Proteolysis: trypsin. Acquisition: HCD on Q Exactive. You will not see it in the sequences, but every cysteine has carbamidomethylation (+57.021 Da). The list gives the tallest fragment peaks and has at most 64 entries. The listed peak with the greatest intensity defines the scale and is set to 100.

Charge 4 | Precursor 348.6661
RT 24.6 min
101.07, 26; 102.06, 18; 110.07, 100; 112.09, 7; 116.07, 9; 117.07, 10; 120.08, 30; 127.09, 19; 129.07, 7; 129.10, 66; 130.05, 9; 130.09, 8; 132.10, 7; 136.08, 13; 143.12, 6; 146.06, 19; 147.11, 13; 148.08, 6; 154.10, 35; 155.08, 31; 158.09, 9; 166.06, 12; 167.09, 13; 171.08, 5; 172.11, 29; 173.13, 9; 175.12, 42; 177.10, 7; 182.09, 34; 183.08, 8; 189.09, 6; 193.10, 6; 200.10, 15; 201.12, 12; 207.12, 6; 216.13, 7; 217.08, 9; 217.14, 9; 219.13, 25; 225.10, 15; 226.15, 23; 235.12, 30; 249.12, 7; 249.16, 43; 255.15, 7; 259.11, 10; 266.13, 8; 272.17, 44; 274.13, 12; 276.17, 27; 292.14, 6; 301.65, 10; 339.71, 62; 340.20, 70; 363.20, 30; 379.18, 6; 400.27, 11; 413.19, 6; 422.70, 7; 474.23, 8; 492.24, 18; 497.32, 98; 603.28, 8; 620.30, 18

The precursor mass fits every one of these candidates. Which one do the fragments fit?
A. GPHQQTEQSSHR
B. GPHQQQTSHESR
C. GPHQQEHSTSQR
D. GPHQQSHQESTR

Option D, GPHQQSHQESTR. A count of matched b and y ions gives 5 for A, 5 for B, 5 for C and 10 for D.

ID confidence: firm
Fragment matches:
* 101.07 = imm. Q
* 102.06 = imm. E
* 110.07 = imm. H
* 112.09 = imm. R-NH3
* 127.09 = a2
* 155.08 = b2
* 158.09 = y1-NH3
* 175.12 = y1
* 274.13 = b3-H2O
* 276.17 = y2
* 292.14 = b3
* 301.65 = y5-H2O++
* 363.20 = y3
* 379.18 = y6++
* 413.19 = y10+++
* 422.70 = y7++
* 474.23 = y4-H2O
* 492.24 = y4
* 603.28 = y5-NH3
* 620.30 = y5